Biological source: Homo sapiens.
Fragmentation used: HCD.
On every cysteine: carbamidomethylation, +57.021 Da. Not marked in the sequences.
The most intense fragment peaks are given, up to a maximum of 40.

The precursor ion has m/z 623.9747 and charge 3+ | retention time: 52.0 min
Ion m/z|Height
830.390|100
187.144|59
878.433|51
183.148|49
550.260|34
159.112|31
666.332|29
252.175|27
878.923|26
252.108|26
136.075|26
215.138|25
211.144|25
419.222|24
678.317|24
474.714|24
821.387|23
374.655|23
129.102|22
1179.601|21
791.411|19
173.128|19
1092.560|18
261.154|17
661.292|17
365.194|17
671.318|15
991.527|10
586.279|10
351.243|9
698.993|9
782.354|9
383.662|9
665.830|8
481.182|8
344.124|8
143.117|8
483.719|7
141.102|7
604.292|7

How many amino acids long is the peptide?
Number of residues: 17.

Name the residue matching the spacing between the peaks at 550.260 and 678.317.
The step is 128.057; glutamine (Q) has residue mass 128.059 and matches it.

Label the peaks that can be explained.
261.154 is y2 +NK, 419.222 is y4 +GT, 550.260 is y5 +M, 678.317 is y6 +Q, 791.411 is y7 +L, 878.433 is y8 +S, 991.527 is y9 +I, 1092.560 is y10 +T, 1179.601 is y11 +S, 830.390 is y15^2+, 878.923 is y16^2+ +P, 586.279 is y16^3+, 211.144 is b2 +LP, 129.102 is y1-H2O, 661.292 is y6-NH3, 821.387 is y15-H2O^2+, 183.148 is a2, 187.144 is internal-TI-CO, 215.138 is internal-TI, 344.124 is internal-PMD, 481.182 is internal-PMDH

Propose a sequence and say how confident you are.
  LPPMDHSTISLQMGTNK (prob. 0.99)